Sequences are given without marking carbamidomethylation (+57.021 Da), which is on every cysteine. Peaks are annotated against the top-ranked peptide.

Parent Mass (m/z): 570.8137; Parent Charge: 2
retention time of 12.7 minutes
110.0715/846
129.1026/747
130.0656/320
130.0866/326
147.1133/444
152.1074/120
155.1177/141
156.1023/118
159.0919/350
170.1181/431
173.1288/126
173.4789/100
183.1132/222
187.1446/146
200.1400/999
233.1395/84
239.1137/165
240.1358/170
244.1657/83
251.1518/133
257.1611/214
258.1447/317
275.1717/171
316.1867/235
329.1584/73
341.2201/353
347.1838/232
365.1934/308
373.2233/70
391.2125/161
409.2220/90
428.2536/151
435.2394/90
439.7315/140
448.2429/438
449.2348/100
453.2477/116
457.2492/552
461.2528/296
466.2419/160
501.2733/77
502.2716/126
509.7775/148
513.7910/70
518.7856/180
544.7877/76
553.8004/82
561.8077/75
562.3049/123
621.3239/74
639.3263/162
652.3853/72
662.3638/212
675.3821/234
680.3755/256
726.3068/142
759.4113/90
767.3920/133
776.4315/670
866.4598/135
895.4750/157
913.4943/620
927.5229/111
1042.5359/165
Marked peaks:
| m/z | ion |
|---|---|
| 147.1133 | y1 |
| 275.1717 | y2 |
| 461.2528 | y3 |
| 675.3821 | y4 |
| 776.4315 | y5 |
| 913.4943 | y6 |
| 457.2492 | y6++ |
| 513.7910 | y7++ |
| 365.1934 | b3 |
| 466.2419 | b4 |
| 680.3755 | b5 |
| 866.4598 | b6 |
| 129.1026 | y1-H2O |
| 130.0866 | y1-NH3 |
| 257.1611 | y2-H2O |
| 258.1447 | y2-NH3 |
| 759.4113 | y5-NH3 |
| 895.4750 | y6-H2O |
| 448.2429 | y6-H2O++ |
| 347.1838 | b3-H2O |
| 662.3638 | b5-H2O |
| 200.1400 | a2 |
| 561.8077 | prec-H2O++ |
| 562.3049 | prec-NH3++ |
| 239.1137 | internal HT |
| 251.1518 | internal LH |
| 316.1867 | internal TK[+86.0368] |
| 435.2394 | internal HTK[+86.0368]-H2O |
| 453.2477 | internal HTK[+86.0368] |
| 639.3263 | internal HTK[+86.0368]W |
| 110.0715 | immonium H |
| 159.0919 | immonium W |
Best match: NLHTK[+86.0368]WQK
Certainty: good, 90%
Precursor mass error: +3.6 ppm
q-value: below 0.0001
Species: Mus musculus
Order taken from the database: none

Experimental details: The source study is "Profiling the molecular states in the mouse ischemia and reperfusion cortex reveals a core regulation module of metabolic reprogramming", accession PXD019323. Derived from Mus musculus. Protease for the digest: trypsin. Note that the data were acquired on Q Exactive Plus with HCD fragmentation.